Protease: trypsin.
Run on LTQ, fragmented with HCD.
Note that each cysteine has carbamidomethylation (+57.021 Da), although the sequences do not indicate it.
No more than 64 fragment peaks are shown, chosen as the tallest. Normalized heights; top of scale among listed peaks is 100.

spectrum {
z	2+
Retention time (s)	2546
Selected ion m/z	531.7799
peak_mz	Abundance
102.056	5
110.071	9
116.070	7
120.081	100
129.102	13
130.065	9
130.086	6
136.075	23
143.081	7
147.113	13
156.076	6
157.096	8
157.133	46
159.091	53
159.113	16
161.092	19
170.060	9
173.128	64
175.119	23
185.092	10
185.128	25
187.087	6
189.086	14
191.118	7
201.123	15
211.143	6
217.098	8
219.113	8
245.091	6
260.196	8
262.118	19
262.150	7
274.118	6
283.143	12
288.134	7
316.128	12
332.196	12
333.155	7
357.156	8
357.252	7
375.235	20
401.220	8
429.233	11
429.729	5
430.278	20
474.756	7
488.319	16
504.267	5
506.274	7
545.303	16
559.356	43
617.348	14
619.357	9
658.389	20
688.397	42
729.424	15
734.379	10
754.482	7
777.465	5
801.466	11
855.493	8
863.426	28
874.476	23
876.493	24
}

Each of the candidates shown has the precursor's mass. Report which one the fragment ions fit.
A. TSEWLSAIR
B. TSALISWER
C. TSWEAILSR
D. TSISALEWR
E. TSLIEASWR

Candidate C.

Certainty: 99%
Peaks accounted for: y1 = 175.119; y2 = 262.150; y3 = 375.235; y4 = 488.319; y5 = 559.356; y6 = 688.397; y7 = 874.476; b2 = 189.086; y7-NH3^2 = 429.233; b3-H2O = 357.156; a2 = 161.092; imm E = 102.056; imm W = 159.091
Probable co-eluting peptide: FNAILDELK [z=2] - y1 = 147.113; y2 = 260.196; b2 = 262.118; b3 = 333.155; y4 = 504.267; y5 = 617.348; y7 = 801.466